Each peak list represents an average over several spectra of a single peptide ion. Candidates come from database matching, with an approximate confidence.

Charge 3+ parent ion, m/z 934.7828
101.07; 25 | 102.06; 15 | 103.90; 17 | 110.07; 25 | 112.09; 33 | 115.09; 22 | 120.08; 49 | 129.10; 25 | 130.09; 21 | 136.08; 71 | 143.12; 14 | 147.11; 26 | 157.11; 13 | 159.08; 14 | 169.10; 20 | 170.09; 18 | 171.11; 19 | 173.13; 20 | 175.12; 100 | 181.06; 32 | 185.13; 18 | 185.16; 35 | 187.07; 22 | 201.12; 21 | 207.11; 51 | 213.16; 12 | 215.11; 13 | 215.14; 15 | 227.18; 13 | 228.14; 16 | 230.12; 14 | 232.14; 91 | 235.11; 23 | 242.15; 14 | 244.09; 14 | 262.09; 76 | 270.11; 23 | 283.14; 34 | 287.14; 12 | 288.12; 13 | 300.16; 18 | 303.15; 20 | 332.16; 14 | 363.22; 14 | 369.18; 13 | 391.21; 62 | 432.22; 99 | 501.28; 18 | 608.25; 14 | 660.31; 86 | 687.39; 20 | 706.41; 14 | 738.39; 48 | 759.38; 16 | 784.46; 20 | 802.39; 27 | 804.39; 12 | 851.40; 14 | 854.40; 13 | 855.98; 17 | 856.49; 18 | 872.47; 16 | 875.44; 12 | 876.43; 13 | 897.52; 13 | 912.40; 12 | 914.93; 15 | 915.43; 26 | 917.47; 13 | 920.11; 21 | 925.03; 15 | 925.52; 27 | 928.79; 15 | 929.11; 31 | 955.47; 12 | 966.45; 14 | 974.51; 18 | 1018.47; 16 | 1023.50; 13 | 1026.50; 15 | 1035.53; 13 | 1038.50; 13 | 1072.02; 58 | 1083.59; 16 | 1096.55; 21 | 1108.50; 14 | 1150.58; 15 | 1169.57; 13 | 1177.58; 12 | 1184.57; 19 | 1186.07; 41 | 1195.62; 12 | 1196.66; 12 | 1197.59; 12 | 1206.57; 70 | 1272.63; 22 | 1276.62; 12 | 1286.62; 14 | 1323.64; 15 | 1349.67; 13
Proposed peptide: AYRPGDVLTTMSGQTVEVLNTDAEGR + a sodium ion in place of a proton (+21.982 Da) (site open)
ID confidence: 0.90
Alternatives: -
From protein: Cytosol aminopeptidase (pepA, P68767); Position in protein: 331-356; Organism: Escherichia coli
Fragment matches:
imm. Q 101.07
imm. E 102.06
imm. R-17 112.09
imm. Y 136.08
y_1-18 157.11
y_1 175.12
a_2 207.11
y_2-17 215.11
y_2 232.14
b_2 235.11
int PGD 270.11
int GQT 287.14
a_3 363.22
int PGDV 369.18
b_3 391.21
y_4 432.22
b_6 660.31
b_7 759.38
b_8 872.47
y_17^2 915.43
parent-18^3 928.79
parent-17^3 929.11
y_20^2 1072.02
y_10-17 1108.50
b_22^2 1186.07
y_23^2 1206.57
b_13 1349.67

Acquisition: Organism of origin: Escherichia coli. The fragmentation method was HCD.